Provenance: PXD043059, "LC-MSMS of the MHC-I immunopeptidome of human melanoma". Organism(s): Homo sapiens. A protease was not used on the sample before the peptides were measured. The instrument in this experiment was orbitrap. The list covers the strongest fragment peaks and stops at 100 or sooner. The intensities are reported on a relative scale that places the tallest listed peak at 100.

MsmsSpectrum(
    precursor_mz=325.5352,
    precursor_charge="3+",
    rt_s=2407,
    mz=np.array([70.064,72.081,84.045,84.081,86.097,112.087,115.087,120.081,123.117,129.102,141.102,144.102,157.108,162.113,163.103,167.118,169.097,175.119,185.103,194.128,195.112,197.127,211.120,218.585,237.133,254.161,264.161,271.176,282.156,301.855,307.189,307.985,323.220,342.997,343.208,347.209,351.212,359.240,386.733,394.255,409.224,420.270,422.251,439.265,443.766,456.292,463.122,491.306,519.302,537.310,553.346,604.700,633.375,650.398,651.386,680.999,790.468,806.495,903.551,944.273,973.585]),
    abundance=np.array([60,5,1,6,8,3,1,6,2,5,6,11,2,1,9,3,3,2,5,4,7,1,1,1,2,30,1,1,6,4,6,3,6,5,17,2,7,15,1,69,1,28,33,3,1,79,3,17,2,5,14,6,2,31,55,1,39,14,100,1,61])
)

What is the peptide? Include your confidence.
APRPPPARL, very strong

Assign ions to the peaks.
ion	m/z
imm. P	70.064
imm. L/I	86.097
imm. R-NH3	112.087
a(2)+	141.102
b(3)++	163.103
internal-PP-CO	167.118
b(2)+	169.097
internal-PP	195.112
internal-PR	254.161
y(2)-NH3+	271.176
y(8)+++	301.855
b(3)-H2O+	307.189
internal-PRP	351.212
y(3)+	359.240
a(4)+	394.255
b(4)+	422.251
y(4)-NH3+	439.265
y(8)-NH3++	443.766
y(4)+	456.292
a(5)+	491.306
b(5)+	519.302
y(5)+	553.346
y(6)-NH3+	633.375
y(6)+	650.398
y(7)+	806.495
y(8)+	903.551